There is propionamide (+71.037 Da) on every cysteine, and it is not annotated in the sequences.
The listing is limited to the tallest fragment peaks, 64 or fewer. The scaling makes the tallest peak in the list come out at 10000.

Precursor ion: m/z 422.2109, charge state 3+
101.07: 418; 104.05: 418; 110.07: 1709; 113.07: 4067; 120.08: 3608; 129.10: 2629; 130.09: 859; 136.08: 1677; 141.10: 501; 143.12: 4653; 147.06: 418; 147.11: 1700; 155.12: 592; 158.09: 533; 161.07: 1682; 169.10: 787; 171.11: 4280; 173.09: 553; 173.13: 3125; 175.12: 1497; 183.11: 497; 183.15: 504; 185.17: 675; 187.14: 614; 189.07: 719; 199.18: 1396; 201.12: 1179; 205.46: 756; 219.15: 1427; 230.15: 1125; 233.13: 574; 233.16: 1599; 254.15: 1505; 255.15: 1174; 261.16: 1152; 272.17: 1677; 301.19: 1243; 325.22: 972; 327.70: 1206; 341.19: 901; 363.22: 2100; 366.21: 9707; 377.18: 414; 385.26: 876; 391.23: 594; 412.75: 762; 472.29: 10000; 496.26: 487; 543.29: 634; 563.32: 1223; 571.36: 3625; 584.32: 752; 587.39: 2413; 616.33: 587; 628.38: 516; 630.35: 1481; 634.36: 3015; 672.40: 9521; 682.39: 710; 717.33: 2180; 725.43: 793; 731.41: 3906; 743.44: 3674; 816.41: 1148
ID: GMIFVCSATHK
Assignment confidence: strong, 90%
Chemical formula: C55H89N15O15S2 | Theoretical neutral mass: 1263.6104 Da | Error: +0.4 ppm | Intensity explained: 15% | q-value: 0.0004 | Protein match: Splicing factor 3B subunit 3 (SF3B3, Q15393) | Location: 284-294 | Precursor neutral mass: 1263.611 Da | Order taken from the database: G1-M2, I3-F4, S7-H10
Fragment annotation: M immonium at 104.05; H immonium at 110.07; F immonium at 120.08; y1-H2O at 129.10; y1-NH3 at 130.09; y1 at 147.11; a2 at 161.07; b2 at 189.07; y5 at 543.29; y6 at 717.33; y7 at 816.41

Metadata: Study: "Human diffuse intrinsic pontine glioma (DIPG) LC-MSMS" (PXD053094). Species sampled: Homo sapiens. The digest was prepared with trypsin. Spectra from Q Exactive HF, fragmentation method HCD.